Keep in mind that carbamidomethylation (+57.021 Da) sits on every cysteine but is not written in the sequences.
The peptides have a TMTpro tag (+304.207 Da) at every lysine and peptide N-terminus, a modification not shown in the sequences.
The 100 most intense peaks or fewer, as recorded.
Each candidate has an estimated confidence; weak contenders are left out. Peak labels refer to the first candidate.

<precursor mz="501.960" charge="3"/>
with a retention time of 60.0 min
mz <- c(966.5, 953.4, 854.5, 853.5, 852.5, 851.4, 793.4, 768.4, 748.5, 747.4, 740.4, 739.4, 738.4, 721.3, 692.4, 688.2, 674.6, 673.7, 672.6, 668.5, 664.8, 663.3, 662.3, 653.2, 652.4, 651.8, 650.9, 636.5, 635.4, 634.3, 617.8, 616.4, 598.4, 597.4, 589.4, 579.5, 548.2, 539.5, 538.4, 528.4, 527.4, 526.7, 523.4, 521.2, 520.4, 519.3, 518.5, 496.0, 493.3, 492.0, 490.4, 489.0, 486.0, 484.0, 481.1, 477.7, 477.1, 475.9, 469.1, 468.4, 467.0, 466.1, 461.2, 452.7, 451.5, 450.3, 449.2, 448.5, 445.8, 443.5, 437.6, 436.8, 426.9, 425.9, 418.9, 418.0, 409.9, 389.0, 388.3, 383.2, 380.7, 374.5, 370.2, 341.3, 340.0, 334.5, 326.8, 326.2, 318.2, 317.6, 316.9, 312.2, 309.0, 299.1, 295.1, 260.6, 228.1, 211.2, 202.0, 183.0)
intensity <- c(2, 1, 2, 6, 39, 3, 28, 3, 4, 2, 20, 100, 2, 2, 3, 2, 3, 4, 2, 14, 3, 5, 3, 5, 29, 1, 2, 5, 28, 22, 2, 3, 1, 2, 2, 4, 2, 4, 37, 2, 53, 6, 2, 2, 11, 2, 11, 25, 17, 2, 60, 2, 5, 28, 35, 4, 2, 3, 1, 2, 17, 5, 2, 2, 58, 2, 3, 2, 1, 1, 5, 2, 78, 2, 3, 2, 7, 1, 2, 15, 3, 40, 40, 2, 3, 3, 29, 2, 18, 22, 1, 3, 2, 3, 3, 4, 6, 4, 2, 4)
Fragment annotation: y1+ 451.5, y2+ 538.4, y3+ 652.4, y3++ 326.8, y4++ 383.2, y5++ 418.9, b2+ 597.4, b3+ 668.5, b4+ 739.4, b4++ 370.2, b5+ 852.5, b5++ 426.9, b6+ 966.5, b6++ 484.0, b7++ 527.4, y2-H2O+ 520.4, y3-H2O+ 634.3, y3-NH3+ 635.4, b7-H2O++ 518.5, precursor-H2O+++ 496.0, y2-H2O+ isotope 521.2, y2+ isotope 539.5, y3-NH3+ isotope 636.5, b4+ isotope 740.4, b5+ isotope 853.5
ID: YEAALNSK (confident)
Modifications: only the fixed ones
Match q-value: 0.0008
Precursor neutral mass: 1502.858 Da
Order not fixed by the main ion series: Y1-E2

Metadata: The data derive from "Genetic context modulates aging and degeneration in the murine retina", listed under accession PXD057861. Organism of origin: Mus musculus. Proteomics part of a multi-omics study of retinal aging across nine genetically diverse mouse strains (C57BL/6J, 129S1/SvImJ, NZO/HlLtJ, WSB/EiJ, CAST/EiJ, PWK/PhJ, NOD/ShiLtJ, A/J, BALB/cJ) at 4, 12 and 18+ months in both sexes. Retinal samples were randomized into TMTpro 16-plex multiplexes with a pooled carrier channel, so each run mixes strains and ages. Experimental condition: material: retina; mixed conditions: nine mouse strains at 4, 12 and 18 months, both sexes, plus pooled carrier channel. Digestion: trypsin. The measurements used Orbitrap Eclipse as the mass spectrometer and CID for fragmentation. Fragment m/z values are accurate only to about 0.5.